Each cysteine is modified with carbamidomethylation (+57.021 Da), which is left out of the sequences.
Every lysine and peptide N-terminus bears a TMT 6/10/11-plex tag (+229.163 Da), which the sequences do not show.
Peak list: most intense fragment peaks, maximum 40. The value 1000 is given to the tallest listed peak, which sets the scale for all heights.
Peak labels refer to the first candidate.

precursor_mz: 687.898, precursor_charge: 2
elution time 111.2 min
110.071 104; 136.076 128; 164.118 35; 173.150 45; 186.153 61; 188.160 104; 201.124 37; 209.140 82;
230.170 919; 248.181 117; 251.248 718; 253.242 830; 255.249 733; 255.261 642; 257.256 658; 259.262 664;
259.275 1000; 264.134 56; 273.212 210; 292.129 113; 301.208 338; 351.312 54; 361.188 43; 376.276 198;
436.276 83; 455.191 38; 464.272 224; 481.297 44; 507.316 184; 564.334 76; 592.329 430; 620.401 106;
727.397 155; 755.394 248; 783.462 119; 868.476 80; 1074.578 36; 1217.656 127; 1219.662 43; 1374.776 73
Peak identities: y1 +K = 376.276, y2 +M = 507.316, y3 +I = 620.401, y4 +Y = 783.462, y6 +YQ = 1074.578, b1 +A = 301.208, b2 +Y = 464.272, b3 +Q = 592.329, b4 +Y = 755.394, b5 +I = 868.476, a1 = 273.212, a2 = 436.276, a3 = 564.334, a4 = 727.397, int. YQY = 455.191, imm. Y = 136.076, cleaved tag = 230.170
Match: AYQYIMK (0.99)
Modifications: only the fixed ones
Molecular formula: C59[13C]8H105N11[15N]2O15S
Theoretical neutral mass: 1373.7783 Da
Explained intensity: 36%
Observed mass: 1373.781 Da

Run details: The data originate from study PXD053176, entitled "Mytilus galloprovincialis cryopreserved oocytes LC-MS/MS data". Species of origin: Mytilus galloprovincialis. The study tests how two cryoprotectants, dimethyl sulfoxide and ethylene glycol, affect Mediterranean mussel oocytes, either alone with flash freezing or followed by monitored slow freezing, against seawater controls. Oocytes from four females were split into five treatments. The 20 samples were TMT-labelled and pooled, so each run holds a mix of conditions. Sample conditions: material: oocytes; multiplexed conditions: seawater control, DMSO 1.5 M, ethylene glycol 1.5 M, each cryoprotectant with flash freezing or monitored slow freezing; fraction: 6. The peptides result from digestion with trypsin. Instrument for these spectra: LTQ Orbitrap Elite.